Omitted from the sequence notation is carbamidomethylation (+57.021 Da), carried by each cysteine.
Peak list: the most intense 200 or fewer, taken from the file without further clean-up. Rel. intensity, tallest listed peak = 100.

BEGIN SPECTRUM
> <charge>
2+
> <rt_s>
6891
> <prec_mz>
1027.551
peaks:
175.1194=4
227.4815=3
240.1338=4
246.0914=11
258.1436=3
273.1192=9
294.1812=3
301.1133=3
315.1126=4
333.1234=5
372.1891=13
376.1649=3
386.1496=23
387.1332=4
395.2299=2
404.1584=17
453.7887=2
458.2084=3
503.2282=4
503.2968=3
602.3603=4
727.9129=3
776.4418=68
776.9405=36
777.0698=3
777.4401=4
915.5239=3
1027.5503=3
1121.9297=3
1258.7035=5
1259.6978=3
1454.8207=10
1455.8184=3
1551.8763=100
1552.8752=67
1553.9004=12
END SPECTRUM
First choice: MNSAVPPVTLEELAVLSQR
Conf.: 0.99
Also possible: nothing close
Mods: none
Molecular formula: C89H152N24O29S
Theoretical neutral mass: 2053.0878 Da
Matched intensity: 94%
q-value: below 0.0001
Organism: Paracoccus denitrificans
Measured neutral mass: 2053.087 Da
Peak identities:
mz,ion
175.1194,y1
240.1338,internal-SAV-H2O
246.0914,b2
258.1436,internal-SAV
273.1192,internal-NSA
294.1812,internal-VPP
315.1126,b3-H2O
333.1234,b3
372.1891,internal-NSAV
376.1649,a4
386.1496,b4-H2O
387.1332,b4-NH3
395.2299,internal-PPVT
404.1584,b4
503.2282,b5
503.2968,y4
602.3603,y5
727.9129,y13 2+
776.4418,y14 2+
776.9405,y14 2+ iso1
777.4401,y14 2+ iso2
915.5239,y8
1027.5503,prec 2+
1258.7035,y11
1259.6978,y11 iso1
1454.8207,y13
1455.8184,y13 iso1
1551.8763,y14
1552.8752,y14 iso1

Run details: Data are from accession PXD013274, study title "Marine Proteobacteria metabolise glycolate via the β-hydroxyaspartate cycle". The sample originates from Paracoccus denitrificans PD1222. Conditions of this sample: strain: PD1222; material: cells; time: mid-exponential phase; extract: SDS lysate, tryptic peptides (SP3). enzyme=trypsin. Note that the instrument was Q Exactive.